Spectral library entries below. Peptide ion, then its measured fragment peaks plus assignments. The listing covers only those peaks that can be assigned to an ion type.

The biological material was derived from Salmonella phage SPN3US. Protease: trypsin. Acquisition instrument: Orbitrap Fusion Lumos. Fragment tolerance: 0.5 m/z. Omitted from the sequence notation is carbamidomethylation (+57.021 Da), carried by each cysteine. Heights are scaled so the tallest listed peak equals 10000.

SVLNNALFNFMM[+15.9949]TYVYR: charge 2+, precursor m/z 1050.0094
120.09: 3496 imm. F | 136.07: 3323 imm. Y | 159.14: 5820 a2 | 175.01: 6704 y1 | 187.11: 9976 b2 | 300.16: 10000 b3 | 338.21: 9673 y2 | 396.16: 3262 b4-18 |
437.20: 7671 y3 | 438.22: 2908 y3 13C | 511.25: 5811 b5-17 | 528.29: 3171 b5 | 571.31: 2886 a6 | 581.27: 8745 b6-18 | 582.18: 8999 y4-18 or b6-17 | 599.32: 7671 b6 |
600.28: 7739 y4 | 601.37: 3008 y4 13C | 695.32: 4509 b7-17 | 701.33: 5898 y5 | 848.34: 4963 y6 | 979.38: 8037 y7 | 980.41: 4070 y7 13C | 1126.39: 3047 y8 |
1387.45: 5781 y10
Reliability: 90%
Lower-ranked matches: SVLNNALFNFM[+15.9949]MTYVYR, probability 10%

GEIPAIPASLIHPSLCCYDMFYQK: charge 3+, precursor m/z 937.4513
110.13: 872 imm. H | 120.14: 887 imm. F | 136.08: 1265 imm. Y | 147.22: 1052 y1 | 159.03: 836 a2 | 169.05: 10000 b2-18 | 187.02: 2422 b2 | 258.09: 1583 y2-17 |
272.15: 959 a3 | 275.09: 1222 y2 | 282.10: 3481 b3-18 | 300.16: 1294 b3 | 369.19: 2798 a4 | 438.14: 1519 y3 | 468.20: 1908 b5 | 553.35: 872 a6 |
581.29: 751 b6 | 585.26: 811 y4 | 591.39: 1151 b12-18^2 | 716.38: 1190 y5 | 717.37: 677 y5 13C | 757.95: 1188 y11^2 | 806.54: 776 y12^2 | 874.92: 936 y13^2 |
1115.68: 4597 y18^2
Reliability: 99%

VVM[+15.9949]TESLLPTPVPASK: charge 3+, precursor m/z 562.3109
171.11: 4055 a2 | 199.13: 3406 b2 | 234.19: 1109 y2 | 299.84: 1483 y6^2 | 346.19: 1133 b3 | 350.20: 927 y7^2 | 384.26: 848 y4-18 | 398.82: 2064 y8^2 |
402.23: 10000 y4 | 403.19: 1028 y4 13C | 429.18: 637 b4-18 | 447.21: 1207 b4 | 501.30: 538 y5 | 544.32: 697 b10^2 | 558.24: 619 b5-18 | 576.28: 609 b5 |
598.35: 7266 y6 | 599.29: 1035 y6 13C | 645.26: 1427 b6-18 | 663.23: 1026 b6 | 699.38: 1278 y7 | 758.34: 742 b7-18 | 776.34: 640 b7 | 778.39: 2102 y8-18 |
796.41: 4446 y8 | 797.39: 823 y8 13C
Reliability: 99%